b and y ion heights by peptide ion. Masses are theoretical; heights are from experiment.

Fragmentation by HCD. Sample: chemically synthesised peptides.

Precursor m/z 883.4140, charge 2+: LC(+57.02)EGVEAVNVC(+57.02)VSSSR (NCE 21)
262.151 (10) [y2]
274.122 (30) [b2]
349.183 (10) [y3]
403.165 (20) [b3]
436.215 (35) [y4]
460.186 (15) [b4]
535.283 (10) [y5]
559.254 (35) [b5]
688.297 (20) [b6]
695.314 (60) [y6]
746.857 (15) [y14 2+]
759.334 (25) [b7]
794.383 (20) [y7]
826.872 (10) [y15 2+]
858.403 (35) [b8]
908.425 (100) [y8]
972.445 (10) [b9]
1007.494 (45) [y9]
1071.514 (20) [b10]
1078.531 (50) [y10]
1207.574 (80) [y11]
1231.545 (5) [b11]
1306.642 (5) [y12]
1330.613 (10) [b12]
1363.663 (20) [y13]
1492.706 (20) [y14]

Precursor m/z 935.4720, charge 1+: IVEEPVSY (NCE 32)
182.081 (6) [y1]
213.160 (48) [b2]
269.113 (43) [y2]
342.202 (33) [b3]
368.182 (7) [y3]
465.234 (100) [y4]
471.245 (21) [b4]
568.298 (10) [b5]
594.277 (4) [y5]
667.366 (5) [b6]
754.398 (2) [b7]

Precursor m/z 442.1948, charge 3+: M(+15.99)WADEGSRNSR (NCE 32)
175.119 (14) [y1]
262.151 (2) [y2]
334.122 (3) [b2]
338.678 (24) [y6 2+]
376.194 (6) [y3]
403.199 (70) [y7 2+]
405.159 (2) [b3]
460.713 (26) [y8 2+]
496.231 (100) [y9 2+]
589.271 (32) [y10 2+]

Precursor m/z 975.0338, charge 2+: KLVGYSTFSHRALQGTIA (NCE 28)
341.255 (26) [b3]
398.276 (10) [b4]
489.267 (7) [y5]
561.340 (26) [b5]
648.372 (12) [b6]
730.904 (15) [b13 2+]
749.419 (9) [b7]
776.399 (10) [y14 2+]
794.933 (49) [b14 2+]
804.910 (19) [y15 2+]
823.444 (21) [b15 2+]
829.489 (20) [y8]
854.444 (69) [y16 2+]
873.968 (74) [b16 2+]
896.488 (9) [b8]
910.986 (42) [y17 2+]
930.510 (100) [b17 2+]
1053.580 (22) [y10]
1120.579 (6) [b10]
1200.648 (16) [y11]
1301.696 (11) [y12]
1388.728 (22) [y13]
1551.791 (7) [y14]

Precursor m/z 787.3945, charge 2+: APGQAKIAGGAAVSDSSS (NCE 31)
106.050 (2) [y1]
169.097 (15) [b2]
193.082 (21) [y2]
226.119 (9) [b3]
280.114 (18) [y3]
354.177 (26) [b4]
395.141 (6) [y4]
425.214 (18) [b5]
426.240 (6) [b10 2+]
461.759 (42) [b11 2+]
482.173 (29) [y5]
497.277 (100) [b12 2+]
546.812 (39) [b13 2+]
553.309 (18) [b6]
581.241 (11) [y6]
590.328 (16) [b14 2+]
647.841 (40) [b15 2+]
652.278 (7) [y7]
666.393 (32) [b7]
691.357 (22) [b16 2+]
734.873 (5) [b17 2+]
737.430 (34) [b8]
751.876 (13) [y17 2+]
794.452 (11) [b9]
837.358 (5) [y10]
851.473 (14) [b10]
908.396 (4) [y11]
922.510 (42) [b11]
993.548 (81) [b12]
1092.616 (77) [b13]
1149.575 (6) [y13]
1179.648 (11) [b14]
1220.612 (7) [y14]
1294.675 (12) [b15]
1381.707 (4) [b16]
1405.692 (6) [y16]

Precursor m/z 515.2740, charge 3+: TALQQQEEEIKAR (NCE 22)
173.092 (52) [b2]
286.176 (13) [b3]
414.235 (6) [b4]
437.735 (3) [y7 2+]
501.764 (13) [y8 2+]
565.794 (42) [y9 2+]
629.823 (61) [y10 2+]
686.365 (100) [y11 2+]
721.884 (10) [y12 2+]